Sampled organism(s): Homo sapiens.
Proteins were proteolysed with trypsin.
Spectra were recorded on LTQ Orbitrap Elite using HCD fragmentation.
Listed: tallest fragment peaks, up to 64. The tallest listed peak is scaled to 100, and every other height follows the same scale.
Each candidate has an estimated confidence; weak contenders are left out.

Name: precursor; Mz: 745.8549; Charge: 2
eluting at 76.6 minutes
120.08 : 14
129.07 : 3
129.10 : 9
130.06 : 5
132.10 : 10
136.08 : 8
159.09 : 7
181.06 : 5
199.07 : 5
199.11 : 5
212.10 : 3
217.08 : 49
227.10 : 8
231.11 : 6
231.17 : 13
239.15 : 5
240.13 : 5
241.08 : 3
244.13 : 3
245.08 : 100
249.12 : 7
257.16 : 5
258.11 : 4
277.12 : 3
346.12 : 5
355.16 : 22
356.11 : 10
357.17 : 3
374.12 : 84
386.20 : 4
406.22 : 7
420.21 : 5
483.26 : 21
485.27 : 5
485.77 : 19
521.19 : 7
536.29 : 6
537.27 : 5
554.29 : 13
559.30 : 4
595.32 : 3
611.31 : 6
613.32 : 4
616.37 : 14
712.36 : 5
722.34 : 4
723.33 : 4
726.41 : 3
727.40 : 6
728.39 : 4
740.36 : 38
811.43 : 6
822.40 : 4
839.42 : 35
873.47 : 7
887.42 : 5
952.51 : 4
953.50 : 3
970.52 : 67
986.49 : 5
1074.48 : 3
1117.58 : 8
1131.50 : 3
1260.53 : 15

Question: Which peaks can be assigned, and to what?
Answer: imm F = 120.08; internal-AG = 129.07; y1 = 132.10; internal-PE-28 = 199.11; a2 = 217.08; internal-PE = 227.10; y2 = 231.17; b2 = 245.08; internal-EF-28 = 249.12; internal-QK = 257.16; internal-EQ = 258.11; internal-EF = 277.12; a3 = 346.12; internal-PEQ = 355.16; b3-18 = 356.11; internal-AGEV = 357.17; b3 = 374.12; internal-PEQK = 483.26; y9^2 = 485.77; b4 = 521.19; internal-PEQKA = 554.29; y10^2 = 559.30; internal-PEQKAG = 611.31; y6 = 616.37; y7-18 = 726.41; y7-17 = 727.40; y8 = 873.47; y9-18 = 952.51; y9-17 = 953.50; y9 = 970.52; b9 = 1074.48; y10 = 1117.58; b10 = 1131.50; b11 = 1260.53

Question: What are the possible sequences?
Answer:
1. DEEFPEQKAGEVI, 0.99

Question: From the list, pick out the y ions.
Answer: y1, y2, y6, y8, y9 and y10.